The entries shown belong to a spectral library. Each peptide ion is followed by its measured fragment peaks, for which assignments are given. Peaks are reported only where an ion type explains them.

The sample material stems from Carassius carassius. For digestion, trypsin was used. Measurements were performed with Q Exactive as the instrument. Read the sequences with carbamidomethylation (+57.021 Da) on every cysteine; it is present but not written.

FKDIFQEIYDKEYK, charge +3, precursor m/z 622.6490
pk 201.1229 27 int DI-CO,
pk 229.1189 16 int DI,
pk 276.1336 8 int FQ,
pk 276.1716 5 b2,
pk 310.1757 40 y2,
pk 357.2110 8 int KDI,
pk 391.1982 9 b3,
pk 421.2068 7 y3-H2O,
pk 423.2053 6 y6++,
pk 504.2839 10 b4,
pk 536.2328 20 int YDKE,
pk 567.3156 29 y4,
pk 681.8292 24 y10++,
pk 682.3366 44 y5,
pk 795.8894 52 y12++,
pk 845.4014 100 y6,
pk 958.4873 32 y7,
pk 1087.5326 45 y8,
pk 1362.6594 13 y10
Reliability: very high